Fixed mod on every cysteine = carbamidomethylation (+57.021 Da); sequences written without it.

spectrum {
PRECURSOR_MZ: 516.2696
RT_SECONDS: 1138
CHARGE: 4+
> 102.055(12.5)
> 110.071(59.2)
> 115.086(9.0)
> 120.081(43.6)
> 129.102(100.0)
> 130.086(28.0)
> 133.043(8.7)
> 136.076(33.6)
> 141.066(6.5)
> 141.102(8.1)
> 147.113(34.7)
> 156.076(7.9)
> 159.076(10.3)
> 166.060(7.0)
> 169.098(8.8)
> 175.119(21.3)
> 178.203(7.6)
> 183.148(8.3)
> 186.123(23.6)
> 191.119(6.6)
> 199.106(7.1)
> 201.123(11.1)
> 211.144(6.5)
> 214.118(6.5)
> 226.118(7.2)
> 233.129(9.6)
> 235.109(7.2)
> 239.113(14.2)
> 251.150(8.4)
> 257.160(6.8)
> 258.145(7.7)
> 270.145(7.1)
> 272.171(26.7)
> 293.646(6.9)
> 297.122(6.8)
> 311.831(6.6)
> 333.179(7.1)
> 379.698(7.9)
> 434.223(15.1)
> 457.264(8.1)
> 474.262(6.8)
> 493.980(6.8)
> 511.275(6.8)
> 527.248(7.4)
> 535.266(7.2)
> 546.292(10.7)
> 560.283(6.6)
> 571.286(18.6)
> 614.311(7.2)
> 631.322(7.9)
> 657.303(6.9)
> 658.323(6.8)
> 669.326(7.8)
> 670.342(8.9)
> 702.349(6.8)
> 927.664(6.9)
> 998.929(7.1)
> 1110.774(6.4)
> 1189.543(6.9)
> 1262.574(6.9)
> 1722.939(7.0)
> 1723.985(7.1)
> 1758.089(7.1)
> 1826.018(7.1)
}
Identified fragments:
y(1)-H2O	129.102
imm(H)	110.071
y(1)	147.113
y(1)-NH3	130.086
a(2)	186.123
y(5)	571.286
y(4)	434.223
imm(E)	102.055
y(6)	670.342
imm(C(cam))	133.043
y(2)-H2O	258.145
y(3)	333.179
b(12)-NH3	1262.574
b(4)-H2O(2+)	191.119
b(2)	214.118
Possible peptides:
#1 NVGKSSHCQAPLIVHTGEK	90%
PTMs: only the fixed ones; Chemical formula: C87H144N28O28S; Precursor error: +3.3 ppm; Intensity explained: 42%

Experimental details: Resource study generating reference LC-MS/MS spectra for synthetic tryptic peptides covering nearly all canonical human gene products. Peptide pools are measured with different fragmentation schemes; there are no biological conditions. Recorded for this sample: run type: standard. Fragmentation by HCD. Origin: chemical peptide synthesis.